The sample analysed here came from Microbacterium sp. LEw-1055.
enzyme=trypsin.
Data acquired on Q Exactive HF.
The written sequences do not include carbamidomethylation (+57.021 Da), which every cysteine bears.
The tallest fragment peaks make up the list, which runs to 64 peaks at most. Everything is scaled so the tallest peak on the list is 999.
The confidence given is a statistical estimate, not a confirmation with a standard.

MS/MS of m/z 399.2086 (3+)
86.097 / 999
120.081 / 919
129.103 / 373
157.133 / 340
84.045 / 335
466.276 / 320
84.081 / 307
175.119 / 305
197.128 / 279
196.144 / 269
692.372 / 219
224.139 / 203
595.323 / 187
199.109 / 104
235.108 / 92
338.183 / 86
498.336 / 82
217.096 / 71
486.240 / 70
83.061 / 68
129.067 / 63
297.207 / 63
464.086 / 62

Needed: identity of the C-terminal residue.
The residue is arginine (R).

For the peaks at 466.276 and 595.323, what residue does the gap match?
A difference of 129.047 is observed; it matches glutamate (E), residue mass 129.043.

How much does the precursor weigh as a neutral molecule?
1194.604 Da [(m/z − 1.00728) × 3].

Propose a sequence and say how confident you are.
QLFDPEKYR, probability 99%

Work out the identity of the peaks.
84.045  immonium E-H2O
84.081  immonium K-NH3
86.097  immonium L/I
120.081  immonium F
175.119  y1
224.139  b2-H2O
338.183  y2
466.276  y3
486.240  b4-H2O
595.323  y4
692.372  y5